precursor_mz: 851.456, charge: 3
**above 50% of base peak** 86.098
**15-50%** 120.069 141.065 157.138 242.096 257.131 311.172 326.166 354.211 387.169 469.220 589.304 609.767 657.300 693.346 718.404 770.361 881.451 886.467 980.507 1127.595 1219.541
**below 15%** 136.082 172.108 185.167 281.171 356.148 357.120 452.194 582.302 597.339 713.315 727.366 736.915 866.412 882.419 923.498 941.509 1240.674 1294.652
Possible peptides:
- LAGNLASGGAAGATSLLFVYPLDFAR (prob. 0.60)
Peak identities:
86.098: imm. L/I
157.138: a2
311.172: y5++
326.166: int. PLD
718.404: y6
881.451: y7
980.507: y8
1127.595: y9
1240.674: y10

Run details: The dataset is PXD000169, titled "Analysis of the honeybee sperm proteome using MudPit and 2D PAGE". Material from Apis mellifera was analysed. Experimental condition: material: sperm; time: adult male, 2-3 weeks after emergence; method: MudPIT, strong cation exchange then C18, Agilent QTOF. Digest: trypsin.